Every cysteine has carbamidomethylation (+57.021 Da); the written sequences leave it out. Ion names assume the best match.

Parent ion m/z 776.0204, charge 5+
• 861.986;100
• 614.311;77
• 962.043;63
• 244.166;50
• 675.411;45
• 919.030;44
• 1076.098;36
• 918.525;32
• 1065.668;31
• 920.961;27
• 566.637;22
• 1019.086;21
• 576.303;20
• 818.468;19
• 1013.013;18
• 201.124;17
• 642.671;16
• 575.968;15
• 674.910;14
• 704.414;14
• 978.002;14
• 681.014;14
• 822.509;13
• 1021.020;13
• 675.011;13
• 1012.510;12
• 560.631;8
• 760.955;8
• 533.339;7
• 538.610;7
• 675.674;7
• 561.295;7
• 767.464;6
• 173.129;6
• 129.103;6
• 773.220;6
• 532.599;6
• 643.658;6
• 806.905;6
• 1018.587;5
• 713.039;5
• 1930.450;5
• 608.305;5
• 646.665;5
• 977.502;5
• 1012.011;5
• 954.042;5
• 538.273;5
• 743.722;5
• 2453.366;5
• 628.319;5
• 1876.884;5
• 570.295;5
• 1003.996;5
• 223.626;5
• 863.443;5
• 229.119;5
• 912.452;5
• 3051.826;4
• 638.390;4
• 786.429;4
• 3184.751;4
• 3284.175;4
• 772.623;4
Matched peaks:
* 244.166 = y2 +PK
* 1065.668 = y10
* 533.339 = y10^2
* 704.414 = y13^2 +NEV
* 760.955 = y14^2 +L
* 818.468 = y15^2 +D
* 861.986 = y16^2 +S
* 918.525 = y17^2 +L
* 962.043 = y18^2 +S
* 1018.587 = y19^2 +L
* 1076.098 = y20^2 +D
* 806.905 = b16^2
* 538.273 = b16^3
* 863.443 = b17^2 +L
* 575.968 = b17^3
* 920.961 = b18^2 +D
* 614.311 = b18^3
* 977.502 = b19^2 +L
* 1021.020 = b20^2 +S
* 681.014 = b20^3
* 129.103 = y1-H2O
* 638.390 = y12-H2O^2
* 912.452 = b18-NH3^2
* 1012.011 = b20-H2O^2
* 1012.510 = b20-NH3^2
* 173.129 = LS-CO internal
* 201.124 = LS internal
* 229.119 = LD internal
* 538.610 = b16^3 iso1
* 576.303 = b17^3 iso1
* 919.030 = y17^2 iso1
* 1013.013 = b20-NH3^2 iso1
Rank 1: AGSKGGNLRDKLDGNELDLSLSDLNEVPVKELAALPK
Probability: 0.90
Modifications: none | Chemical formula: C167H283N47O58 | Monoisotopic mass: 3875.0640 Da | Precursor mass error: +0.4 ppm | Matched intensity: 71% | Species: Homo sapiens | Neutral mass: 3875.066 Da

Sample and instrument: Material from Homo sapiens was analysed. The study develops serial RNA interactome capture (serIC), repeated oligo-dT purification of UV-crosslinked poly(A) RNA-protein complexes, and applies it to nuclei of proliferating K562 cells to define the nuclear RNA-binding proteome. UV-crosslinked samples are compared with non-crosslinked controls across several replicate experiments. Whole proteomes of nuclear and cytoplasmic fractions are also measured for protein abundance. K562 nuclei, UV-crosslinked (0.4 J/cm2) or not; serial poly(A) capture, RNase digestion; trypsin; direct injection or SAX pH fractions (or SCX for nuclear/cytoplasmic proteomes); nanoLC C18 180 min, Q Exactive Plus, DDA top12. The sample: strain: K562; material: cytoplasmic fraction; extract: total protein; method: nanoLC-MS/MS Q Exactive Plus, data-dependent; fraction: unfractionated. Cleavage enzyme: trypsin. Acquired with HCD fragmentation.